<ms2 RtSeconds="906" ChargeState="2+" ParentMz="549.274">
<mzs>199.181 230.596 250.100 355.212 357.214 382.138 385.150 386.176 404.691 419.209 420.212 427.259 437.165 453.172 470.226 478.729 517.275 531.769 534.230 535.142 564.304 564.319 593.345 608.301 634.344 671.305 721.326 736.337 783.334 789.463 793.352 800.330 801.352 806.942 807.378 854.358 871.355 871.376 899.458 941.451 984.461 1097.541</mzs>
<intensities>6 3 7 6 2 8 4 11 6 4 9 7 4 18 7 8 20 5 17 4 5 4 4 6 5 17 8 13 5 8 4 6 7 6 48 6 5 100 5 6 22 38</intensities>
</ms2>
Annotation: y3 +M(ox)PR 419.209, y4 +D 534.230, y5 +H 671.305, y6 +E 800.330, y7 +A 871.376, y8 +I 984.461, b4 427.259, b5 +H 564.319, y3-CH4SO 355.212, y6-CH4SO 736.337, y7-CH4SO 807.378, y7-NH3 854.358, b7-H2O++ 404.691, a2 199.181, p-CH4SO++ 517.275, p 1097.541, internal-EHD 382.138, internal-AEHD 453.172
Sequence: LIAEHDM(ox)PR
Confidence in the match: near certain
Mods: oxidation on M7
Monoisotopic mass: 1096.5335 Da
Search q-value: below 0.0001
Taxon: Caulobacter vibrioides
Residues the ladder does not order: M7-R9

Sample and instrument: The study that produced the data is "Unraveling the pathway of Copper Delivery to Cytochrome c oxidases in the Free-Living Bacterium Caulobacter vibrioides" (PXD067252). The sample under study is from Caulobacter vibrioides NA1000. The sample: strain: NA1000; material: whole cells. Enzyme used for proteolysis: trypsin. Data acquired on timsTOF Pro.